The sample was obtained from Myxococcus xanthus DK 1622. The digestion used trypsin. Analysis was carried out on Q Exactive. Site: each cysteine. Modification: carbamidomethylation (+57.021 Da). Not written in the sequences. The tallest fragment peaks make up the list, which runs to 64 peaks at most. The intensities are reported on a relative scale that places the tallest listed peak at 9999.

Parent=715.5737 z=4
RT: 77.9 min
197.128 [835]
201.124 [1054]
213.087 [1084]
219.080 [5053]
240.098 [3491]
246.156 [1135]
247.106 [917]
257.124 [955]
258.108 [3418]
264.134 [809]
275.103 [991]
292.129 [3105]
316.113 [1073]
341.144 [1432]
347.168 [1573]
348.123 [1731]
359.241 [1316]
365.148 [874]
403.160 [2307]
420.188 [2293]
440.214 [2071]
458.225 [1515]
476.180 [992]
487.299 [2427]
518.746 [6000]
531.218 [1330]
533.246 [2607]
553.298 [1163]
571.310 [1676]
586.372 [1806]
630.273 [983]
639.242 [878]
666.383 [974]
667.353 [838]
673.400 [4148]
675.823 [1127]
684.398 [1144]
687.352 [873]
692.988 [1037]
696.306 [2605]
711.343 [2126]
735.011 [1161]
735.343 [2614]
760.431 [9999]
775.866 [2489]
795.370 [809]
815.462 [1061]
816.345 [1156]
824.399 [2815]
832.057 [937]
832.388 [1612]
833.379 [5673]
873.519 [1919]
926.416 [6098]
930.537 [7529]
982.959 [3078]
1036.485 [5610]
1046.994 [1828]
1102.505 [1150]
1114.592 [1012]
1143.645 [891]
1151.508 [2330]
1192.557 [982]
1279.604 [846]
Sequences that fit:
#1 SMEQYQQLWDEAAKDPDKYWGDR (confidence 99%)
Mass error: +1.8 ppm
Bond coverage: 18 of 22
Protein match: Acetyl-coenzyme A synthetase (acsA, Q1D984)
Protein positions: 39-61
Measured neutral mass: 2858.266 Da
Residues the ladder does not order: S1-M2, P16-D17, G21-R23
Peak identities: int DP at 213.087 | b2+ at 219.080 | int QQ at 257.124 | int QY-CO at 264.134 | int QY at 292.129 | int DEA at 316.113 | y3+ at 347.168 | b3+ at 348.123 | int QYQ at 420.188 | b4+ at 476.180 | y8++ at 518.746 | y4+ at 533.246 | b5+ at 639.242 | y11++ at 675.823 | y5+ at 696.306 | y12++ at 711.343 | y13++ at 775.866 | y19+++ at 795.370 | y6+ at 824.399 | y14++ at 833.379 | y15++ at 926.416 | y16++ at 982.959 | y8+ at 1036.485 | y17++ at 1046.994 | y18-NH3++ at 1102.505 | y9+ at 1151.508 | y19++ at 1192.557 | y10+ at 1279.604
Likely also present: AGETVLITGASGGVGLSSVQLAR [z=3] - y2+ at 246.156 | b3+ at 258.108 | y3+ at 359.241 | b5+ at 458.225 | y4+ at 487.299 | b6+ at 571.310 | y6+ at 673.400 | y7+ at 760.431 | y8+ at 873.519 | y9+ at 930.537 | y12+ at 1143.645